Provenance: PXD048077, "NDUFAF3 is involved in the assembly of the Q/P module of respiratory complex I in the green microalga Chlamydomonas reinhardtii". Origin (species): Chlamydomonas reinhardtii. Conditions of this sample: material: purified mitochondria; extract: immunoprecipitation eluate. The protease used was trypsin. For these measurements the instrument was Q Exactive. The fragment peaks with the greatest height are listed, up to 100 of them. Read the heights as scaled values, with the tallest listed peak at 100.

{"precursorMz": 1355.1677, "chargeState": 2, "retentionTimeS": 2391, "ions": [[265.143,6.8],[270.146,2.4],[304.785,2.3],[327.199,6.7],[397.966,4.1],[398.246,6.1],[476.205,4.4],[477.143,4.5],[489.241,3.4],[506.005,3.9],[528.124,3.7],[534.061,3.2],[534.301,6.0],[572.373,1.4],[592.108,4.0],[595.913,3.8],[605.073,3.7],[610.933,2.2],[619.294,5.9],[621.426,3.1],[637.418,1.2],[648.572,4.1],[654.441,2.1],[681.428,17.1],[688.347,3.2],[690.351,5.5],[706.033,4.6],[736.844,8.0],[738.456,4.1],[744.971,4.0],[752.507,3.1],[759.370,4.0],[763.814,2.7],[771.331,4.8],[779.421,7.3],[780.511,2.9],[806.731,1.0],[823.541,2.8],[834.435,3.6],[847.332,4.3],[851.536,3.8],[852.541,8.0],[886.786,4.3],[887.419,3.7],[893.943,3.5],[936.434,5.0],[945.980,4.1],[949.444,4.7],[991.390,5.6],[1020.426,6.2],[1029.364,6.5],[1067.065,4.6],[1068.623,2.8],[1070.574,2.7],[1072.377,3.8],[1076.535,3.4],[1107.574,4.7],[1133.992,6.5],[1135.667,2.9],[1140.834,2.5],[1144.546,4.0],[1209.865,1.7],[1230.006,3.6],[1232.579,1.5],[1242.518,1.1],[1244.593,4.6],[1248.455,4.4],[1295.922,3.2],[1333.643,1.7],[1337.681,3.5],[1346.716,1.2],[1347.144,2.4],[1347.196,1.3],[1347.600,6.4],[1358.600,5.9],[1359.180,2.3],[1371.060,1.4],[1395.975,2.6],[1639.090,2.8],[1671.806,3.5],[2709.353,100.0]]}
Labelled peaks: y5+ = 489.24, y7+ +AQ = 688.35, y8+ +A = 759.37, y9+ +Q = 887.42, y12+ +GAE = 1144.55, b6+ = 681.43, b7+ +V = 780.51, b8+ +A = 851.54, b14-NH3+ = 1346.72, a7+ = 752.51, a8+ = 823.54, precursor+ = 2709.35
Putative IDs:
#1 VLQLNLVAPDAAASDSGAEQAAQADAGR: 0.90
Modified residues: none
Calculated mass: 2708.3365 Da
Mass error: -5.8 ppm
Explained intensity: 36%
Backbone bonds with an ion: 8 of 27
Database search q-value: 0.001
From protein: Large ribosomal subunit protein bL25 beta domain-containing protein (CHLRE_02g081450v5, A0A2K3E0K7)
Organism: Chlamydomonas reinhardtii
Neutral mass: 2708.321 Da
Order not fixed by the main ion series: V1-L6, P9-S16, G17-E19, A22-Q23, A24-R28